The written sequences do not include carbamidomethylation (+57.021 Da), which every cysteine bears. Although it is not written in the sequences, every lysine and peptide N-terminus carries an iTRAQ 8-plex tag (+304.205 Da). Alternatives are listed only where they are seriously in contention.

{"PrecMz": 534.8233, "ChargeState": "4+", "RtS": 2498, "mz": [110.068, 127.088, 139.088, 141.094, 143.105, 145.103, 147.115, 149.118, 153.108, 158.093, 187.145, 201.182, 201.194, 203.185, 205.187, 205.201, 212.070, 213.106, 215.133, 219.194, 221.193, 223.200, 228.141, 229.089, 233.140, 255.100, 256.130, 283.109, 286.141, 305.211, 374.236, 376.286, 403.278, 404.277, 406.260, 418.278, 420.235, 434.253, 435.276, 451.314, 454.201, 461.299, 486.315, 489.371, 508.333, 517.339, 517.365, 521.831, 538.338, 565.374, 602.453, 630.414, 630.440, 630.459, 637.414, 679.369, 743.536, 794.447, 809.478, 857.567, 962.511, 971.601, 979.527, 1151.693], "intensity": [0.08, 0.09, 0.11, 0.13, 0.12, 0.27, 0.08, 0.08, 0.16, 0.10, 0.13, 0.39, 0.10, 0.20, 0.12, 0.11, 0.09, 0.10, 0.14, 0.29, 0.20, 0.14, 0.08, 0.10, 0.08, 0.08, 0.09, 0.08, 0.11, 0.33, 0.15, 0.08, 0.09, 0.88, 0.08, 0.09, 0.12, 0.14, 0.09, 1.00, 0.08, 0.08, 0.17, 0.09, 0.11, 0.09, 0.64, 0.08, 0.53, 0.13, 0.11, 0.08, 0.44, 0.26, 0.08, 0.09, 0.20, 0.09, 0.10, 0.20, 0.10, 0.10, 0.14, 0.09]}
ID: VLLINNAATLGDVSK [0.99]
Molecular formula: C81[13C]14H166N24[15N]2O28
Calculated monoisotopic mass: 2135.2775 Da
Mass error: -6.3 ppm
Share of listed intensity explained: 44%
Cleavages seen: 10 of 14
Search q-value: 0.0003
Order not fixed by the main ion series: A7-L10, G11-D12
Matched peaks: 305.211 is intact tag, 376.286 is a1+, 404.277 is b1+, 451.314 is y1+, 489.371 is a2+, 517.365 is b2+, 538.338 is y2+, 602.453 is a3+, 630.440 is b3+, 637.414 is y3+, 743.536 is b4+, 809.478 is y5+, 857.567 is b5+, 971.601 is b6+

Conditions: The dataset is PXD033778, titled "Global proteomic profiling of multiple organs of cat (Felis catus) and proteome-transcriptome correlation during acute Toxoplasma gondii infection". The sample was obtained from Felis catus. Experimental condition: time: 7 days post-infection. Proteins were digested with trypsin. Data acquired on TripleTOF 5600.